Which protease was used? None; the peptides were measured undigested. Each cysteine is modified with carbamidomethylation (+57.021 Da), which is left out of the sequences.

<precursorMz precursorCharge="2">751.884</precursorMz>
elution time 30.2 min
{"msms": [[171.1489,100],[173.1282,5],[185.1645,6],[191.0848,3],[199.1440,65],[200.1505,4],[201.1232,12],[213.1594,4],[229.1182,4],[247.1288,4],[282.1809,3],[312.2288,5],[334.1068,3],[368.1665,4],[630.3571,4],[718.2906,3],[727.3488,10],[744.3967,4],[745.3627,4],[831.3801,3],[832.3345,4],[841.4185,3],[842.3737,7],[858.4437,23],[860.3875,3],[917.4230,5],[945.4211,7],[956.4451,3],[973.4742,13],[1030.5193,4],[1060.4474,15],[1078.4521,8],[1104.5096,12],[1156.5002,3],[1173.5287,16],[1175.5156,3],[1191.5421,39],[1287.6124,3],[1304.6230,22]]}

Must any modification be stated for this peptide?
No, none to report.

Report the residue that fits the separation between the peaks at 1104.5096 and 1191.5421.
Difference 87.0325, in line with serine (S) (residue mass 87.0320).

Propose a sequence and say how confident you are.
VVLSMDNNRNLDL
P(correct): 99%

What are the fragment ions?
171.1489 -> a2, 173.1282 -> int(LS-CO), 185.1645 -> int(VL-CO), 199.1440 -> b2, 201.1232 -> int(LS), 213.1594 -> int(VL), 229.1182 -> y2-H2O, 247.1288 -> y2, 312.2288 -> b3, 334.1068 -> int(SMD), 630.3571 -> y5, 744.3967 -> y6, 841.4185 -> y7-NH3, 858.4437 -> y7, 956.4451 -> y8-NH3, 973.4742 -> y8, 1104.5096 -> y9, 1173.5287 -> y10-H2O, 1191.5421 -> y10, 1304.6230 -> y11

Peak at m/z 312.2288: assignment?
The annotation at m/z 312.2288 is b3, which stands for the first 3 residues (VVL), charge 1+.

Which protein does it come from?
Keratin, type II cytoskeletal 5 (KRT5, P13647, Homo sapiens), residues 323 to 335; the same sequence is also encoded elsewhere (other genes: 2).